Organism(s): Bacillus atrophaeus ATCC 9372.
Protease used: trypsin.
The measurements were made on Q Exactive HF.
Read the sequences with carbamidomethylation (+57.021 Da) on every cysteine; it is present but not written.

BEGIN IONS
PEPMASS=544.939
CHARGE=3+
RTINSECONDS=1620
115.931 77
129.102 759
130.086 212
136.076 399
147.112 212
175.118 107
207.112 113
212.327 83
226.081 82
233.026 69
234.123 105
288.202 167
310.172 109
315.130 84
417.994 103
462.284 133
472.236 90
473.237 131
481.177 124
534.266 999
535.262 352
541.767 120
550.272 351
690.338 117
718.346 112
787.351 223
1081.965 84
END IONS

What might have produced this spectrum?
- VYRDPSKNEAYYK 99%

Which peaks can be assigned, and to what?
b4 (534.266) | y1-H2O (129.102) | imm(Y) (136.076) | y9 2+ (550.272) | y6 (787.351) | y1 (147.112) | y1-NH3 (130.086) | y3 (473.237) | y9-NH3 2+ (541.767) | b6 (718.346) | y2 (310.172) | b8-NH3 2+ (472.236) | internal NEA (315.130)